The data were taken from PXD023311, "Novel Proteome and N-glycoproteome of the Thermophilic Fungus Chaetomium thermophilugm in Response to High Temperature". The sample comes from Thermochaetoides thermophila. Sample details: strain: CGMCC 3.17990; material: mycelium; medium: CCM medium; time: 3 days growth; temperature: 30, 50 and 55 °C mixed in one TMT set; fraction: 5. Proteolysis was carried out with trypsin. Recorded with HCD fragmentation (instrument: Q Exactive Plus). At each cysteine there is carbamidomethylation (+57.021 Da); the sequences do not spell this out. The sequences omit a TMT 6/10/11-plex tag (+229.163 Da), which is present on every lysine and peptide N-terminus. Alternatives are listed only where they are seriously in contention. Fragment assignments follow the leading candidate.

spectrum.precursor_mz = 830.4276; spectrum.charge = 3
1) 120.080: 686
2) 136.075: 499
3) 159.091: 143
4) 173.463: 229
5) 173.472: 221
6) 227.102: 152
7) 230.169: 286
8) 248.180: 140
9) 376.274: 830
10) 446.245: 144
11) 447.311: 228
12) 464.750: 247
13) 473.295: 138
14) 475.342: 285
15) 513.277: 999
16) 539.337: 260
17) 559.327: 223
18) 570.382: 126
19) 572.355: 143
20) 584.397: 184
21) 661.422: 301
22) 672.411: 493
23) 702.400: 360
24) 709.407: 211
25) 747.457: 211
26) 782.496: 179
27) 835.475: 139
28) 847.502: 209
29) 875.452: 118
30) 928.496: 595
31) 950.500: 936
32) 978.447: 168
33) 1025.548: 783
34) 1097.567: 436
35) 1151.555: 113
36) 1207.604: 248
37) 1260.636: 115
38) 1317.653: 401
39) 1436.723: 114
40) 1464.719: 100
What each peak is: immonium F at 120.080, immonium Y at 136.075, int. PE at 227.102, cleaved tag at 230.169, y1 at 376.274, b2 at 446.245, y5++ at 464.750, y6++ at 513.277, y2 at 539.337, b3 at 559.327, b4 at 672.411, y3 at 702.400, b5 at 835.475, y5 at 928.496, b6 at 950.500, y6 at 1025.548, b7 at 1097.567, b8 at 1260.636, b9 at 1317.653, a10 at 1436.723, b10 at 1464.719
Proposed peptide: TDLIYDFYGFPPEYYK - 99%
Monoisotopic mass: 2488.2608 Da
Precursor error: +0.1 ppm
Share of listed intensity explained: 71%
Backbone bonds with an ion: 13 of 15
Protein: Putative ferrous iron binding protein (CTHT_0012380, G0S153)
Residues: 142-157
Protein's organism: Chaetomium thermophilum
Neutral mass: 2488.261 Da
Order taken from the database: T1-D2, P12-E13